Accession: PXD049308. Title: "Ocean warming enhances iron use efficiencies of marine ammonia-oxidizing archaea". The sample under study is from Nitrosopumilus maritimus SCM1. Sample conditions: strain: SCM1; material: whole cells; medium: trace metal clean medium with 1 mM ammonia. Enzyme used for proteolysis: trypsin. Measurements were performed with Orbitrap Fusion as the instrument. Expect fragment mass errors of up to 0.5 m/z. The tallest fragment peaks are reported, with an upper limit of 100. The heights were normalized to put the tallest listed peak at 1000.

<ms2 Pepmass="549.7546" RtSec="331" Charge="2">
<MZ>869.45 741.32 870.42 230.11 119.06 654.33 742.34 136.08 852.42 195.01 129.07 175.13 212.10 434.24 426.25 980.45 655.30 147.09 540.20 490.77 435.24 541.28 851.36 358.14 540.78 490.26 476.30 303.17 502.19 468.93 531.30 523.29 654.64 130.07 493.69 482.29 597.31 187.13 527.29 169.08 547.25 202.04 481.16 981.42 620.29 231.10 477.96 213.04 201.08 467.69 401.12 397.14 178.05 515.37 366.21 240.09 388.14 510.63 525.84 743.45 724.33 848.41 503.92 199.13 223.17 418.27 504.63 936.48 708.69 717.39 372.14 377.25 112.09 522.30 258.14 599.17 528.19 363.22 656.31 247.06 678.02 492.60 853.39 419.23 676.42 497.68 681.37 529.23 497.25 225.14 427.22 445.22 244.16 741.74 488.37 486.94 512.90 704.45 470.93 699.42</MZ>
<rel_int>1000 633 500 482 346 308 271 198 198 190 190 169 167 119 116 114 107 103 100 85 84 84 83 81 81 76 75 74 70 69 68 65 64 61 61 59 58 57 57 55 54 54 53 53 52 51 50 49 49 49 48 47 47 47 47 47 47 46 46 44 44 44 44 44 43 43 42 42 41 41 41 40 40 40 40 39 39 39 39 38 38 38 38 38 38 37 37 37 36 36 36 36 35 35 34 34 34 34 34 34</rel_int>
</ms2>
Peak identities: [(136.08, "Y immonium"), (175.13, "y1"), (202.04, "a2"), (212.10, "b2-H2O"), (230.11, "b2"), (303.17, "y2"), (358.14, "b3"), (426.25, "y7-H2O++"), (434.24, "y3"), (445.22, "b4"), (502.19, "b5"), (540.78, "precursor-H2O++"), (597.31, "y4"), (654.33, "y5"), (724.33, "y6-NH3"), (741.32, "y6"), (851.36, "y7-H2O"), (852.42, "y7-NH3"), (853.39, "y7-NH3 isotope"), (869.45, "y7"), (870.42, "y7 isotope"), (980.45, "y8-NH3"), (981.42, "y8-NH3 isotope")]
Suggested sequence: TQQSGYMQR (0.99)
Chemical formula: C44H71N15O16S
Error: +2.1 ppm
Matched intensity: 50%
Bond coverage: 7 of 8
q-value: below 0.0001
Protein: Multifunctional fusion protein (rpo1C, A9A460)
Taxon: Nitrosopumilus maritimus